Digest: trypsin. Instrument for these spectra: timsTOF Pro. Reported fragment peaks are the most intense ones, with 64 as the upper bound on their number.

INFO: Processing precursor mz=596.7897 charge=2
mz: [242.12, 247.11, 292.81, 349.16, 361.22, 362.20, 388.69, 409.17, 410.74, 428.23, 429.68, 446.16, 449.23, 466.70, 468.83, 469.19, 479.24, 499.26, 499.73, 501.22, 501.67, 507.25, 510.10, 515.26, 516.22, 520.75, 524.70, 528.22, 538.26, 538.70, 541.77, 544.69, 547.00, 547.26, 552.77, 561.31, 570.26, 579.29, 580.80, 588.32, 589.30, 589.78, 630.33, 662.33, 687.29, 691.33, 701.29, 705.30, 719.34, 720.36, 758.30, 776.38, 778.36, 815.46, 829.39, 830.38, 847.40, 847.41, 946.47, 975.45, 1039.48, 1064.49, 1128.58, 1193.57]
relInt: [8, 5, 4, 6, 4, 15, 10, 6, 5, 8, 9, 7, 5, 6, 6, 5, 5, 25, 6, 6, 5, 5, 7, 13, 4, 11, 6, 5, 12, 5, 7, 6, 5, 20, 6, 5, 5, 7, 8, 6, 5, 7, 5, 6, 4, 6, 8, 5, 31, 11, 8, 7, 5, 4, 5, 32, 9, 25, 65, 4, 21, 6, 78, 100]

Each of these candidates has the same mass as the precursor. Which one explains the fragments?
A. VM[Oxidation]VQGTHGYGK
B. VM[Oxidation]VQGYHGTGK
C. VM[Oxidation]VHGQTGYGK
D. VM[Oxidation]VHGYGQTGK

B, sequence VM[Oxidation]VQGYHGTGK.

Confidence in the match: near certain, 99%
Ions assigned:
mz,ion
247.11,b2
362.20,y4
499.26,y5
515.26,y10-CH4SO++
538.26,y10-H2O++
547.26,y10++
630.33,b6-CH4SO
662.33,y6
719.34,y7
829.39,y8-H2O
830.38,y8-NH3
847.41,y8
946.47,y9